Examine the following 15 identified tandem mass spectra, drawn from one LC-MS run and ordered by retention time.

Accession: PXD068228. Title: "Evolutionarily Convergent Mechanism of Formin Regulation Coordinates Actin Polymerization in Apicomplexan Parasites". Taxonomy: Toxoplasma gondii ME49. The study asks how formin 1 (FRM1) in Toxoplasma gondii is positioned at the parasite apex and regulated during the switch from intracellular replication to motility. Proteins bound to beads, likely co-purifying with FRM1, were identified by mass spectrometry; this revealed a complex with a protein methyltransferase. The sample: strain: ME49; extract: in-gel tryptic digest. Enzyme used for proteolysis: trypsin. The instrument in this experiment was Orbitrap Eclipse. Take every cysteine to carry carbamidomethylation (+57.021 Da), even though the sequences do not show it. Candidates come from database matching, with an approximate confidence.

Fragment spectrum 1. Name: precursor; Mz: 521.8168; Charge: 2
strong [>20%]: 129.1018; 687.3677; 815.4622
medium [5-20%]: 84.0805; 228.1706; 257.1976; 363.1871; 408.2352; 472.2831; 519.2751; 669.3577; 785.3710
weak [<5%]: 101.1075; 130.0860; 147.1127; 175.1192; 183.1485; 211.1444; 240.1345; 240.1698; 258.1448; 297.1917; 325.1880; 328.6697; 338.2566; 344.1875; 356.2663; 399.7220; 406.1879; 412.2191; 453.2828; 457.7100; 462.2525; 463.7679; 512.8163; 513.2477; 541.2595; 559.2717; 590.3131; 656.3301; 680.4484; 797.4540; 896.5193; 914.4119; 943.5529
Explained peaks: 84.0805: immonium K-17, 101.1075: immonium K, 129.1018: y(1)-18, 130.0860: y(1)-17, 147.1127: y(1), 211.1444: b(2)-17, 228.1706: b(2), 257.1976: KK internal, 258.1448: y(2)-18, 297.1917: KPA internal, 325.1880: PAGV internal, 338.2566: b(3)-18, 344.1875: y(7)(2+), 356.2663: b(3), 363.1871: y(3), 399.7220: y(8)-17(2+), 408.2352: y(8)(2+), 412.2191: PAGVS internal, 462.2525: y(4), 463.7679: y(9)-17(2+), 472.2831: y(9)(2+), 512.8163: precursor-18(2+), 519.2751: y(5), 541.2595: PAGVSE internal, 590.3131: y(6), 669.3577: y(7)-18, 680.4484: b(7), 687.3677: y(7), 797.4540: y(8)-18, 815.4622: y(8), 896.5193: b(9), 943.5529: y(9)
Proposed peptide: VKKPAGVSEK
Probability correct: 99%
Formula: C46H83N13O14 | Stretches of unproven order: S8-E9

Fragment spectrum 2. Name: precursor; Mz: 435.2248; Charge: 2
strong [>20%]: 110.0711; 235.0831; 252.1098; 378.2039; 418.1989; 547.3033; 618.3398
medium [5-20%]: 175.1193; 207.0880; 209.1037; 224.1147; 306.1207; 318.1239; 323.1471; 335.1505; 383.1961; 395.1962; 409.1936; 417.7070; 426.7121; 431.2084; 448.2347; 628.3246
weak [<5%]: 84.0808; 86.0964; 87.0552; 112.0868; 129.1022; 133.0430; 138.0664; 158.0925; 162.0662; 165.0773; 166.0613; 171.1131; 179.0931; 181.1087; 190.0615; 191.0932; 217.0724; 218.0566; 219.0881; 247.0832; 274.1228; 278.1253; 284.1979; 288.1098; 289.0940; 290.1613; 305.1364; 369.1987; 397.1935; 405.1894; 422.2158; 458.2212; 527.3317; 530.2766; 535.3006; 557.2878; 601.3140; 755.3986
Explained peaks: 86.0964: immonium L/I, 87.0552: a(1), 110.0711: immonium H, 112.0868: immonium R-17, 133.0430: immonium C(cam), 158.0925: y(1)-17, 171.1131: AV internal, 175.1193: y(1), 181.1087: HA-28 internal, 209.1037: HA internal, 224.1147: a(2), 235.0831: b(2)-17, 252.1098: b(2), 274.1228: LC internal, 284.1979: AVL internal, 305.1364: b(3)-18, 306.1207: b(3)-17, 318.1239: y(2)-17, 323.1471: b(3), 335.1505: y(2), 378.2039: y(6)(2+), 405.1894: b(4)-17, 422.2158: b(4), 426.7121: precursor-17(2+), 431.2084: y(3)-17, 448.2347: y(3), 530.2766: y(4)-17, 535.3006: b(5), 547.3033: y(4), 601.3140: y(5)-17, 618.3398: y(5), 755.3986: y(6)
Proposed peptide: NHAVLCR
Probability correct: 99%
Formula: C35H60N14O10S | Stretches of unproven order: none

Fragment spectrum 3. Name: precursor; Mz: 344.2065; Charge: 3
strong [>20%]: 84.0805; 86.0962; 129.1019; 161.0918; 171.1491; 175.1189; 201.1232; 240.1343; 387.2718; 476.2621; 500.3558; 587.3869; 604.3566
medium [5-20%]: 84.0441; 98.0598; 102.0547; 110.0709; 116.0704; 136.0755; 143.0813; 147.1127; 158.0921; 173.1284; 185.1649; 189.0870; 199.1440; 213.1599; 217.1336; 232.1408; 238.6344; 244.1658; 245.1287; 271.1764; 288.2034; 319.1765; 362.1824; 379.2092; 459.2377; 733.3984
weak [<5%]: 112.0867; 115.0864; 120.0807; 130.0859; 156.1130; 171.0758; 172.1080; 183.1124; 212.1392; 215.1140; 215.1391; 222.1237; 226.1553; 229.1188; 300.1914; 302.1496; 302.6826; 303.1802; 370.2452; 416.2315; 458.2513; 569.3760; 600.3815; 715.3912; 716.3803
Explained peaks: 84.0441: immonium E-18, 84.0805: immonium K-17, 102.0547: immonium E, 112.0867: immonium R-17, 120.0807: immonium F, 158.0921: y(1)-17, 171.1491: a(2), 175.1189: y(1), 199.1440: b(2), 215.1140: y(2)-17, 232.1408: y(2), 238.6344: y(4)(2+), 302.1496: PFG internal, 302.6826: y(5)(2+), 362.1824: y(3)-17, 379.2092: y(3), 458.2513: y(4)-18, 459.2377: y(4)-17, 476.2621: y(4), 604.3566: y(5), 715.3912: y(6)-18, 733.3984: y(6)
Proposed peptide: VVVEKPFGR
Probability correct: 99%
Formula: C48H79N13O12 | Stretches of unproven order: none

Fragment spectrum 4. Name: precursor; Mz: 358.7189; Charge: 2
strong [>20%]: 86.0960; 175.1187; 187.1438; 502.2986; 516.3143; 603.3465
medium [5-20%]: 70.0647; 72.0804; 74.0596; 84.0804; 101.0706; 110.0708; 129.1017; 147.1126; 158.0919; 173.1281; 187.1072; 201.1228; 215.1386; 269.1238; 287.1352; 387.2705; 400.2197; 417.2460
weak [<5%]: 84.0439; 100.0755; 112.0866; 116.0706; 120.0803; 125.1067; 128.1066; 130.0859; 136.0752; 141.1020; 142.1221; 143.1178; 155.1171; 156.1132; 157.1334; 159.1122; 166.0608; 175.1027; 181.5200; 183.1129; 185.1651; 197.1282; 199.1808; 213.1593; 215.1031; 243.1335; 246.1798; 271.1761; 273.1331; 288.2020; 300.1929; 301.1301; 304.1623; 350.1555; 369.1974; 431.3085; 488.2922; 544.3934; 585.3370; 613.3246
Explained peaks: 74.0596: immonium T, 84.0804: immonium K-17, 86.0960: immonium L/I, 129.1017: y(1)-18, 130.0859: y(1)-17, 147.1126: y(1), 187.1072: y(2)-17, 187.1438: a(2), 197.1282: b(2)-18, 215.1386: b(2), 269.1238: TAN-18 internal, 287.1352: TAN internal, 300.1929: y(3)-17, 400.2197: b(4), 502.2986: y(5), 585.3370: y(6)-18, 603.3465: y(6)
Proposed peptide: LTANLGK
Probability correct: 90%
Formula: C31H57N9O10 | Stretches of unproven order: A3-N4, L5-G6

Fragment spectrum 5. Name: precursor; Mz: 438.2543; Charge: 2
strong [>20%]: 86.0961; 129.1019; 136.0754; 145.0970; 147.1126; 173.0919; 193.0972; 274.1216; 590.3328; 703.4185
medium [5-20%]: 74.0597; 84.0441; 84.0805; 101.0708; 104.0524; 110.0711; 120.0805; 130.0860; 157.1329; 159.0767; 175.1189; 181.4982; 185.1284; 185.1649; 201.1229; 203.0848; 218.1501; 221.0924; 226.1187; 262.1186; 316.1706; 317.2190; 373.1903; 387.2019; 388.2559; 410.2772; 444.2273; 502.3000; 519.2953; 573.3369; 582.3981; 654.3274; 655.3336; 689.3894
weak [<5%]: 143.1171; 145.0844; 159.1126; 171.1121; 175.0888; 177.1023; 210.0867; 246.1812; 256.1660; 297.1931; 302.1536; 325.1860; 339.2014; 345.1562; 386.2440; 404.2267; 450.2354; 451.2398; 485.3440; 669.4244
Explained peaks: 74.0597: a(1), 84.0805: immonium K-17, 86.0961: immonium L/I, 104.0524: immonium M, 129.1019: y(1)-18, 130.0860: y(1)-17, 143.1171: AV-28 internal, 145.0970: a(2), 147.1126: y(1), 157.1329: AI-28 internal, 171.1121: AV internal, 173.0919: b(2), 175.0888: AM-28 internal, 185.1284: AI internal, 201.1229: y(2)-17, 203.0848: AM internal, 218.1501: y(2), 256.1660: AIA internal, 274.1216: AMA internal, 302.1536: MAV internal, 316.1706: IAM internal, 317.2190: y(3), 339.2014: b(4)-18, 373.1903: AMAV internal, 388.2559: y(4), 519.2953: y(5), 590.3328: y(6), 703.4185: y(7)
Proposed peptide: TAIAMAVAK
Probability correct: 99%
Formula: C38H70N10O11S | Stretches of unproven order: T1-A2

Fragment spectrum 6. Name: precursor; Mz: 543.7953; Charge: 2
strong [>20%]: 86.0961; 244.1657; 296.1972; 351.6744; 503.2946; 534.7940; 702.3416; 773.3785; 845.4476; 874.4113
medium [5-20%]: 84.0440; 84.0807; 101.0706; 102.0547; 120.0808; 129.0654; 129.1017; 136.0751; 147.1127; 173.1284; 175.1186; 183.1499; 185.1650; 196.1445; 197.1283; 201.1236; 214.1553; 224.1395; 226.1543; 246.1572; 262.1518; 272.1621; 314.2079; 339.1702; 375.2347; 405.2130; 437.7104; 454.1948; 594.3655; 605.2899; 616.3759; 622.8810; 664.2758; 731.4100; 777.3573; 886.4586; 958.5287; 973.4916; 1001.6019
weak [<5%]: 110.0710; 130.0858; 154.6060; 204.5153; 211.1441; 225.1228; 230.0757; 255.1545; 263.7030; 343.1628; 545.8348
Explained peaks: 84.0440: immonium E-18, 86.0961: immonium L/I, 102.0547: immonium E, 173.1284: a(2), 175.1186: y(1), 201.1236: b(2), 272.1621: SLA internal, 296.1972: b(3)-18, 314.2079: b(3), 343.1628: y(6)-17(2+), 351.6744: y(6)(2+), 405.2130: y(3), 534.7940: precursor-18(2+), 605.2899: y(5), 702.3416: y(6), 773.3785: y(7), 886.4586: y(8), 973.4916: y(9)
Proposed peptide: LSLAPAETER
Probability correct: 99%
Formula: C46H79N13O17 | Stretches of unproven order: A6-E7, T8-E9

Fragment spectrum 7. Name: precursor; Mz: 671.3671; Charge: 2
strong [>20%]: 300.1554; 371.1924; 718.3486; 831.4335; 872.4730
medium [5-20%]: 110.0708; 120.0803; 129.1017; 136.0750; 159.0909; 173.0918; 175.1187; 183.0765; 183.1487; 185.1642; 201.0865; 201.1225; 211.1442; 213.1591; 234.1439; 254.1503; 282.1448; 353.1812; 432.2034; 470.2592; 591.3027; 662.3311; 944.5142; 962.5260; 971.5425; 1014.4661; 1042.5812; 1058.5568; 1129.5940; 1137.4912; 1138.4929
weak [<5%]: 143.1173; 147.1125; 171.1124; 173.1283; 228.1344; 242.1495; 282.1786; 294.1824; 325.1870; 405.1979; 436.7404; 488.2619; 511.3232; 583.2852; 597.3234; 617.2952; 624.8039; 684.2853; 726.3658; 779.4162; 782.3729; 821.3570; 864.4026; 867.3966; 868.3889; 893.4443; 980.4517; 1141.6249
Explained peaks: 129.1017: y(1)-18, 143.1173: AV-28 internal, 147.1125: y(1), 171.1124: AV internal, 173.0918: a(2), 183.0765: b(2)-18, 183.1487: PL-28 internal, 201.0865: b(2), 211.1442: PL internal, 242.1495: AVA internal, 282.1448: b(3)-18, 282.1786: PLA internal, 300.1554: b(3), 353.1812: b(4)-18, 371.1924: b(4), 405.1979: y(3), 436.7404: y(8)(2+), 470.2592: b(5), 591.3027: y(5), 597.3234: PLASVE internal, 662.3311: y(6), 872.4730: y(8), 971.5425: y(9), 1042.5812: y(10)
Proposed peptide: EAVAVPLASVEEK
Probability correct: 99%
Formula: C59H100N14O21 | Stretches of unproven order: E1-A2, P6-L7, S9-V10

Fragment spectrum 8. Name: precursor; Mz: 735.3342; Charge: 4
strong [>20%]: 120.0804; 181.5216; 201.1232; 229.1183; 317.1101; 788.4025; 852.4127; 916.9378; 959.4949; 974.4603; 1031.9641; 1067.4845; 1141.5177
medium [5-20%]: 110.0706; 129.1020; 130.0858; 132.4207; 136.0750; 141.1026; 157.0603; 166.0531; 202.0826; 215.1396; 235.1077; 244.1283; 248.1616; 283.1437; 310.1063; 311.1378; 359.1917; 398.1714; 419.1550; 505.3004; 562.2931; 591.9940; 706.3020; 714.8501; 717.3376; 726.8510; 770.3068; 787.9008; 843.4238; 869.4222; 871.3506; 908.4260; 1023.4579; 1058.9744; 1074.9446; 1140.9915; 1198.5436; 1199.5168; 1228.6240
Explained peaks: 120.0804: immonium F, 129.1020: y(1)-18, 130.0858: y(1)-17, 201.1232: a(2), 202.0826: SN internal, 229.1183: b(2), 248.1616: y(2), 317.1101: SND internal, 359.1917: y(3)-18, 505.3004: y(4), 714.8501: y(12)-17(2+), 787.9008: y(13)(2+), 788.4025: y(13)(2+)+i, 843.4238: y(14)-18(2+), 852.4127: y(14)(2+), 908.4260: y(15)-17(2+), 916.9378: y(15)(2+), 974.4603: y(16)(2+), 1023.4579: y(17)-17(2+), 1031.9641: y(17)(2+), 1058.9744: y(18)-17(2+), 1067.4845: y(18)(2+), 1198.5436: y(20)(2+)
Proposed peptide: DLLSNDFADDEEEQNARDEVQKETK
Probability correct: 90%
Formula: C120H188N34O52 | Stretches of unproven order: D1-L2, L3-N5, D6-F7, E13-Q21, K22-E23, T24-K25
Another precursor seems to contribute: TAAVSAVTPESFGSM[+15.9949] (2+), giving 166.0531: y(1), 244.1283: b(3), 310.1063: y(3), 770.3068: y(7), 871.3506: y(8)

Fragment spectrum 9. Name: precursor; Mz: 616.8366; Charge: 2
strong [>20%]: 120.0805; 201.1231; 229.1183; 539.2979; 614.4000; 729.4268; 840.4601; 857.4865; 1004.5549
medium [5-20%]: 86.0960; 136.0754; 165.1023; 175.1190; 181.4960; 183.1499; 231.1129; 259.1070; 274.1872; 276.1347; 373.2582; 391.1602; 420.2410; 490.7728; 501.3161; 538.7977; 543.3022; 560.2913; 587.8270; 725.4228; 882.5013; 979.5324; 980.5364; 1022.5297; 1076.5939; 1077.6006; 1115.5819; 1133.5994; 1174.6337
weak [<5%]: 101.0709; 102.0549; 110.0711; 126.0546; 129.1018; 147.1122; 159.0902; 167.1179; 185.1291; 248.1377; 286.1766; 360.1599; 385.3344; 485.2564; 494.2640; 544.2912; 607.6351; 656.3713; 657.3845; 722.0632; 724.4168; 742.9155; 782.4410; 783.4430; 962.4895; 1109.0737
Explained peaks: 86.0960: immonium L/I, 101.0709: immonium Q, 102.0549: immonium E, 120.0805: immonium F, 175.1190: y(1), 201.1231: a(2), 229.1183: b(2), 248.1377: FQ-28 internal, 274.1872: y(2), 276.1347: FQ internal, 373.2582: y(3), 391.1602: FQD internal, 420.2410: y(7)-18(2+), 494.2640: y(8)-17(2+), 501.3161: y(4), 614.4000: y(5), 729.4268: y(6), 840.4601: y(7)-17, 857.4865: y(7), 1004.5549: y(8), 1115.5819: y(9)-18, 1133.5994: y(9)
Proposed peptide: VEFQDLQVVR
Probability correct: 99%
Formula: C55H89N15O17 | Stretches of unproven order: none

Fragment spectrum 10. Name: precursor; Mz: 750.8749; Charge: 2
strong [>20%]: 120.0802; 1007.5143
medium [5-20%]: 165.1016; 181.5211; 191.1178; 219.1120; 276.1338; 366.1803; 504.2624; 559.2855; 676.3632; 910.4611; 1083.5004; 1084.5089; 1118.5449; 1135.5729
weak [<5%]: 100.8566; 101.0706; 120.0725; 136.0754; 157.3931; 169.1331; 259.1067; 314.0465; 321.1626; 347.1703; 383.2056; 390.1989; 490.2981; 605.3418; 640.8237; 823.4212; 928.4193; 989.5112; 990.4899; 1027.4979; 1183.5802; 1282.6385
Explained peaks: 101.0706: immonium Q, 120.0802: immonium F, 191.1178: a(2), 219.1120: b(2), 276.1338: FQ internal, 347.1703: AFQ internal, 366.1803: b(3), 490.2981: y(4), 504.2624: y(9)(2+), 559.2855: y(10)-18(2+), 676.3632: y(6), 910.4611: y(8), 989.5112: y(9)-18, 990.4899: y(9)-17, 1007.5143: y(9), 1118.5449: y(10)-17, 1135.5729: y(10), 1282.6385: y(11)
Proposed peptide: FAFQPSFGETTLR
Probability correct: 99%
Formula: C70H101N17O20 | Stretches of unproven order: F1-A2, S6-F7, G8-E9, T10-R13

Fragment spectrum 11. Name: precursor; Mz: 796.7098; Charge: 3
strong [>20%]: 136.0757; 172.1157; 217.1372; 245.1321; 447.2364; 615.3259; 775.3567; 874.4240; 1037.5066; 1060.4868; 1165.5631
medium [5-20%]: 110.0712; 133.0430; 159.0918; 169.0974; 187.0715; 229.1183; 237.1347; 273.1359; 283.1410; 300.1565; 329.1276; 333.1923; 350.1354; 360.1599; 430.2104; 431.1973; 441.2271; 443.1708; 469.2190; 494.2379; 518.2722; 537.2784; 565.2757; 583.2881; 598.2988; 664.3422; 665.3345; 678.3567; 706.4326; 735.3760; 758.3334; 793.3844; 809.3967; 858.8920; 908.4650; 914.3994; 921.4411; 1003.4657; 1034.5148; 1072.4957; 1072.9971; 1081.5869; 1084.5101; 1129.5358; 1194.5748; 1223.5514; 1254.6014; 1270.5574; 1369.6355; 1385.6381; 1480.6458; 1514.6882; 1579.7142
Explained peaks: 110.0712: immonium H, 133.0430: immonium C(cam), 136.0757: immonium Y, 159.0918: immonium W, 169.0974: PA internal, 187.0715: DA internal, 217.1372: a(2), 229.1183: LD internal, 237.1347: HV internal, 245.1321: b(2), 283.1410: PAN internal, 300.1565: LDA internal, 329.1276: CPA internal, 333.1923: y(2), 350.1354: YGE internal, 360.1599: b(3), 430.2104: y(3)-17, 431.1973: b(4), 443.1708: CPAN internal, 447.2364: y(3), 469.2190: PANW internal, 494.2379: QHVE internal, 518.2722: y(4), 583.2881: b(10)(2+), 598.2988: y(5)-17, 615.3259: y(5), 758.3334: y(6)-17, 775.3567: y(6), 809.3967: b(7), 858.8920: y(14)(2+), 874.4240: y(7), 908.4650: b(8), 914.3994: y(15)-17(2+), 1003.4657: y(8), 1037.5066: b(9), 1060.4868: y(9), 1072.4957: y(18)(2+), 1072.9971: y(18)(2+)+i, 1165.5631: b(10), 1223.5514: y(10), 1385.6381: b(12), 1480.6458: y(12), 1514.6882: b(13), 1579.7142: y(13)
Proposed peptide: MLDALQHVEQYGEVCPANWK
Probability correct: 99%
Formula: C105H158N28O32S2 | Stretches of unproven order: M1-L2, L5-Q6, W19-K20

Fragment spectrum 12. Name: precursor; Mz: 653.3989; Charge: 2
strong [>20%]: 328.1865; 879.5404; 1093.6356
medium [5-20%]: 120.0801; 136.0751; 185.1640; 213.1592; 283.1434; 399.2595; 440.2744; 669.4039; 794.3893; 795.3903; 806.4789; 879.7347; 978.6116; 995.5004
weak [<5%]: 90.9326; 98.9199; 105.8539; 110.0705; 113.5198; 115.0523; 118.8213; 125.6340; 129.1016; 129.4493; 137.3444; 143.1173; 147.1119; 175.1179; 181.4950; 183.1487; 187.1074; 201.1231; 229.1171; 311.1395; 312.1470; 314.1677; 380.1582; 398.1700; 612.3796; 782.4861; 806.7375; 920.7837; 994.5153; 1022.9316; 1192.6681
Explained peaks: 175.1179: y(1), 185.1640: a(2), 213.1592: b(2), 328.1865: b(3), 440.2744: y(9)(2+), 612.3796: y(6), 669.4039: y(7), 782.4861: y(8), 879.5404: y(9), 978.6116: y(10), 1093.6356: y(11)
Proposed peptide: IVDVPIGPGLLGR
Probability correct: 99%
Formula: C60H104N16O16 | Stretches of unproven order: I1-V2, P8-G12

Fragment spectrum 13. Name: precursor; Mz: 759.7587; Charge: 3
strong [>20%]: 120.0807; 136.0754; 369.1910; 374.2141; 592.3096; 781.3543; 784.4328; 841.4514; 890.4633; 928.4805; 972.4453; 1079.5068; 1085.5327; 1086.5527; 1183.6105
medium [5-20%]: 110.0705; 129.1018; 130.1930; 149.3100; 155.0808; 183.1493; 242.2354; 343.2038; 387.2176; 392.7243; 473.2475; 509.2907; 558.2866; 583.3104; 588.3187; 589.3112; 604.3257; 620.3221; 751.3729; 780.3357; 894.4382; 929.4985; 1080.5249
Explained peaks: 155.0808: PG internal, 374.2141: y(4), 392.7243: y(8)(2+), 583.3104: y(13)-18(2+), 588.3187: y(6), 592.3096: y(13)(2+), 784.4328: y(8), 841.4514: y(9), 928.4805: y(10), 1086.5527: y(12), 1183.6105: y(13)
Proposed peptide: ALSLAVLAAAGGVPGTSGPVVDGAAR
Probability correct: 90%
Formula: C99H169N29O32 | Stretches of unproven order: A1-V13, G15-T16, P19-V20, V21-D22, G23-R26

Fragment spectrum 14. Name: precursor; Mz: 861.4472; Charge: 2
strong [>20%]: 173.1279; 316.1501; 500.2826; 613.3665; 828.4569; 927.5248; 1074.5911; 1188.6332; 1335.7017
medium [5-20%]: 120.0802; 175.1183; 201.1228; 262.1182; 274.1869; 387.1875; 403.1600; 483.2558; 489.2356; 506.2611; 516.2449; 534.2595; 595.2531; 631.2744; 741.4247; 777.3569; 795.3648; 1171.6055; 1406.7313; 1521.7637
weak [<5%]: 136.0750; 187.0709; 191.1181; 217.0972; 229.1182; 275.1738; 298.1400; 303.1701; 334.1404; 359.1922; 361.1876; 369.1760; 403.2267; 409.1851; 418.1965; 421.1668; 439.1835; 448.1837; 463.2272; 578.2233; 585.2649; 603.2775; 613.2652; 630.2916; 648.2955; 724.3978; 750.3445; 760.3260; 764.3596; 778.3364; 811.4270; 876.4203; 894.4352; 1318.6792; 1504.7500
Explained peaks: 120.0802: immonium F, 173.1279: a(2), 175.1183: y(1), 187.0709: DA internal, 201.1228: b(2), 229.1182: ID internal, 262.1182: FN internal, 274.1869: y(2), 298.1400: b(3)-18, 316.1501: b(3), 334.1404: DAF internal, 359.1922: a(4), 361.1876: NFV internal, 369.1760: b(4)-18, 387.1875: b(4), 403.2267: y(3), 409.1851: FNF internal, 448.1837: DAFN internal, 483.2558: y(4)-17, 500.2826: y(4), 506.2611: a(5), 516.2449: b(5)-18, 534.2595: b(5), 613.3665: y(5), 630.2916: b(6)-18, 631.2744: b(6)-17, 648.2955: b(6), 724.3978: y(6)-17, 741.4247: y(6), 777.3569: b(7)-18, 778.3364: b(7)-17, 795.3648: b(7), 811.4270: y(7)-17, 828.4569: y(7), 876.4203: b(8)-18, 894.4352: b(8), 927.5248: y(8), 1074.5911: y(9), 1171.6055: y(10)-17, 1188.6332: y(10), 1318.6792: y(11)-17, 1335.7017: y(11), 1406.7313: y(12), 1504.7500: y(13)-17, 1521.7637: y(13)
Proposed peptide: SIDAFNFVSQLPEVR
Probability correct: 99%
Formula: C78H120N20O24 | Stretches of unproven order: S1-I2

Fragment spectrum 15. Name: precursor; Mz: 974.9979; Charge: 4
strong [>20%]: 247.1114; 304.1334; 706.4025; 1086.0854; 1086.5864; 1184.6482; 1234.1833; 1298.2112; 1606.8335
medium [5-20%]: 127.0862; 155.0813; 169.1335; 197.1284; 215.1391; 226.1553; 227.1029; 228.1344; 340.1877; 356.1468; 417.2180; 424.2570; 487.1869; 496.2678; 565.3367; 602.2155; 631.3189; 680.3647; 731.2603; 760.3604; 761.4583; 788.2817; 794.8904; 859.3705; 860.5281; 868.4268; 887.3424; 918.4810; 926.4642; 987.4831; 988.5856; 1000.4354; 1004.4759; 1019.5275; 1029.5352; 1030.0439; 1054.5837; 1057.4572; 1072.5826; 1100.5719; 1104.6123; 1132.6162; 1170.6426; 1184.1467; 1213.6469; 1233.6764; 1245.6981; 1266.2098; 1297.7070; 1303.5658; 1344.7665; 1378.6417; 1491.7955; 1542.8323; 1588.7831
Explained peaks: 127.0862: GP-28 internal, 155.0813: GP internal, 169.1335: PV-28 internal, 197.1284: PV internal, 215.1391: TI internal, 226.1553: PK internal, 227.1029: PE internal, 228.1344: VQ internal, 247.1114: y(2), 304.1334: y(3), 340.1877: PEI internal, 356.1468: PEE internal, 417.2180: y(4), 424.2570: PVVQ internal, 487.1869: PEEM internal, 496.2678: b(5), 565.3367: PKPEI internal, 602.2155: PEEMD internal, 706.4025: b(7), 731.2603: PEEMDE internal, 918.4810: b(9), 1019.5275: b(10), 1029.5352: b(19)(2+), 1030.0439: b(19)(2+)+i, 1086.0854: b(20)(2+), 1086.5864: b(20)(2+)+i, 1104.6123: a(11), 1132.6162: b(11), 1184.1467: b(22)(2+), 1184.6482: b(22)(2+)+i, 1233.6764: b(23)(2+), 1234.1833: b(23)(2+)+i, 1245.6981: b(12), 1297.7070: b(24)(2+), 1298.2112: b(24)(2+)+i, 1303.5658: y(12), 1344.7665: b(13), 1491.7955: b(14), 1542.8323: b(15)-64, 1606.8335: b(15)
Proposed peptide: RGPANPLPDTIIVM[+15.9949]DPKPEIPVVQPEEMDEGVLGPM
Probability correct: 90%
Formula: C171H278N42O55S3 | Stretches of unproven order: R1-N5, P6-L7, P8-D9, P16-E19, P21-V22, P25-V32, P35-M36
Another precursor seems to contribute: TFDPFEILQVEPSASNR (2+), giving 631.3189: y(6), 760.3604: y(7), 987.4831: y(9), 1100.5719: y(10)